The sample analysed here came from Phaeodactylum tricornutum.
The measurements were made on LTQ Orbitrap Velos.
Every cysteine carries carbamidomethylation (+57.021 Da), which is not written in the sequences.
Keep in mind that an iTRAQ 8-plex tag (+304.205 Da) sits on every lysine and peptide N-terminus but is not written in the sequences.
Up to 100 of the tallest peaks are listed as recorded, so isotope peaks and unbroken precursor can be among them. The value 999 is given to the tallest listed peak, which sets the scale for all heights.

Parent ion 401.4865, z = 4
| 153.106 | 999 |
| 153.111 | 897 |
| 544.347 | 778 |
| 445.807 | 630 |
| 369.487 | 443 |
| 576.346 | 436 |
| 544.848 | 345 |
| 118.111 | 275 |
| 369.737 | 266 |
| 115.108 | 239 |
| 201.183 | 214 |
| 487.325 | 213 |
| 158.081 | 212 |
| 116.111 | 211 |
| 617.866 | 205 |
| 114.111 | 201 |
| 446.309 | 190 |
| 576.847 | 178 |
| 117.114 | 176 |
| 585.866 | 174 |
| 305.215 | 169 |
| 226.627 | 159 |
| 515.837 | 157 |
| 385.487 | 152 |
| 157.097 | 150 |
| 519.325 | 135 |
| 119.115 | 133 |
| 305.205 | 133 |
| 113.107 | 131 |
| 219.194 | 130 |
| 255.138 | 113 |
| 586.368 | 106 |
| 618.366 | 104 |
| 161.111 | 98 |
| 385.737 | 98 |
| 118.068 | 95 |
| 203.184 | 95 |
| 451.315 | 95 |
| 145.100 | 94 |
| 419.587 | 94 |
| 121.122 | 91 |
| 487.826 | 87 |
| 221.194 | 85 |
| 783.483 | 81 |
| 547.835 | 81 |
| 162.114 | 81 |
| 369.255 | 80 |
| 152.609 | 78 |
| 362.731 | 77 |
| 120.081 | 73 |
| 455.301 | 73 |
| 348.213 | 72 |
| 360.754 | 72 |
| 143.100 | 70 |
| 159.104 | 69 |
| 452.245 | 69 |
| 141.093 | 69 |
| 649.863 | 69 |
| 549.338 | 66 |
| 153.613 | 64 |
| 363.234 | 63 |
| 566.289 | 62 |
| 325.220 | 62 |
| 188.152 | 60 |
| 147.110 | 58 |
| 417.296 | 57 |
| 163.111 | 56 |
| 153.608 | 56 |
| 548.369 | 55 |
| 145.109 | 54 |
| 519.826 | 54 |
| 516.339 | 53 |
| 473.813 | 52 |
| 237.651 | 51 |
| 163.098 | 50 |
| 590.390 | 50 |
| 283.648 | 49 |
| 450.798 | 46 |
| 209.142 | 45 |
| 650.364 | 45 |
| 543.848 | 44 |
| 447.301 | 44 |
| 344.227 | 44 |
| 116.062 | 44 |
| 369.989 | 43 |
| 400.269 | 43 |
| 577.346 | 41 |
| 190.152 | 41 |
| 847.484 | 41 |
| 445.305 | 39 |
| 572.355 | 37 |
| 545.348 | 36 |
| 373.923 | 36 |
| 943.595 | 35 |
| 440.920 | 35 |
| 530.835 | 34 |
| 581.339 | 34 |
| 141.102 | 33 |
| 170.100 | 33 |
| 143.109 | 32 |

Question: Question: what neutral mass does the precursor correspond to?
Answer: In daltons, 1601.917, from (m/z − 1.00728) × 4.

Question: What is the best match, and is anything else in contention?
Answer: M[Oxidation]GGM[Oxidation]GLIRK - firm, 99%

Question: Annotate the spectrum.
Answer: y8-CH4SO++ 544.347; y5++ 445.807; y8++ 576.346; y8-CH4SO++ iso1 544.848; reporter ion 118.111; reporter ion 115.108; y6-CH4SO++ 487.325; reporter ion 116.111; reporter ion 114.111; y5++ iso1 446.309; y8++ iso1 576.847; reporter ion 117.114; whole tag 305.215; y7-CH4SO++ 515.837; precursor-CH4SO++++ 385.487; y6++ 519.325; reporter ion 119.115; reporter ion 113.107; precursor-CH4SO++++ iso1 385.737; y1 451.315; reporter ion 121.122; y6-CH4SO++ iso1 487.826; y7++ 547.835; y3++ 360.754; b1 452.245; b3 566.289; y4++ 417.296; y6++ iso1 519.826; y7-CH4SO++ iso1 516.339; y2-NH3 590.390; y8++ iso2 577.346; y8-CH4SO++ iso2 545.348

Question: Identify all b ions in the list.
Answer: b1 and b3.

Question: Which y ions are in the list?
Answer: y1, y3, y4, y5, y6, y7 and y8.

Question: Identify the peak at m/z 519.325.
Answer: m/z 519.325 is assigned as y6++, that is, the last 6 residues (MGLIRK), charge 2+.

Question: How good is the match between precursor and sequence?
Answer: Error -2.4 ppm vs. calculated m/z 401.4874.